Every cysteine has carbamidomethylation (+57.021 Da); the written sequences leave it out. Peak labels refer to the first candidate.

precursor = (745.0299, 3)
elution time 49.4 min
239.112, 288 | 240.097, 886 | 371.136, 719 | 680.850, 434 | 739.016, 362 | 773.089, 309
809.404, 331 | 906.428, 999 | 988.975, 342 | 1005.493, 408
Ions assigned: b(2)-H2O+ = 239.112, b(2)-NH3+ = 240.097, b(3)-NH3+ = 371.136, y(12)++ = 680.850, precursor-H2O+++ = 739.016, y(14)++ = 809.404, y(8)+ = 906.428, y(17)++ = 988.975, y(9)+ = 1005.493
Candidates, best first:
- QQMLDQEELLVSTRGDNEK: 90%
PTMs: none | Error: -0.6 ppm | Matched intensity: 94% | Protein match: Kinesin heavy chain isoform 5A (KIF5A, Q12840) | Protein's organism: Homo sapiens | Precursor neutral mass: 2232.068 Da | Residues the ladder does not order: M3-D5, Q6-E7, E8-L10, S12-K19

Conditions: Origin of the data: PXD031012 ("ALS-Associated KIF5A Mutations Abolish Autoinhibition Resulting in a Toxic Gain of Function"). The sample material stems from Homo sapiens. The study asks how ALS-linked KIF5A mutations causing exon 27 skipping alter the motor protein's function and interactions. V5-tagged wild-type KIF5A or the ALS mutant lacking exon 27 was expressed in a neuroblastoma cell line, immunoprecipitated, and its interacting proteins were identified by LC-MS/MS. Sample details: strain: SK-N-AS; material: cell lysate; treatment: anti-V5 immunoprecipitation; time: 24 h after transfection; extract: V5 immunoprecipitate eluate; method: nanoLC C18, positive mode, DDA, Q Exactive. The proteins had been digested by trypsin.